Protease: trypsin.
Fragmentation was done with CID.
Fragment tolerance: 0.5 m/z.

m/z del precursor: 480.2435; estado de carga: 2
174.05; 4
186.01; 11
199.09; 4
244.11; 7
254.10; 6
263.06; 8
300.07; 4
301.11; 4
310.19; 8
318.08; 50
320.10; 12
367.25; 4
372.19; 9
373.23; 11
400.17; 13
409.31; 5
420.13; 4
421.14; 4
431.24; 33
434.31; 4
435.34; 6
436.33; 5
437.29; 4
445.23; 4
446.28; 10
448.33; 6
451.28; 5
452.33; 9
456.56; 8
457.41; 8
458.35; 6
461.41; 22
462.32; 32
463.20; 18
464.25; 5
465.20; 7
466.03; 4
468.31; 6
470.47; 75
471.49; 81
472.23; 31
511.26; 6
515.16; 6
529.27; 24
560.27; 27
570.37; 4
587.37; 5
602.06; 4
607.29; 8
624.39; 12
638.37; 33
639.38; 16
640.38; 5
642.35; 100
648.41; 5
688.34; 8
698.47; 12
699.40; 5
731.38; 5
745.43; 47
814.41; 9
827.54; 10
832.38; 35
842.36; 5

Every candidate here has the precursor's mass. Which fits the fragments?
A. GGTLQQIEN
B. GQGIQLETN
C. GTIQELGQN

Which one? C, GTIQELGQN. Matched b and y ions per candidate: 3 for A, 2 for B and 9 for C.

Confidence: 0.99
Identified fragments: 254.10 [b3-H2O+] | 300.07 [y3-H2O+] | 301.11 [y3-NH3+] | 318.08 [y3+] | 372.19 [a4+] | 400.17 [b4+] | 431.24 [y4+] | 471.49 [precursor-H2O++] | 472.23 [precursor-NH3++] | 511.26 [b5-H2O+] | 529.27 [b5+] | 560.27 [y5+] | 624.39 [b6-H2O+] | 642.35 [b6+] | 688.34 [y6+] | 699.40 [b7+] | 827.54 [b8+]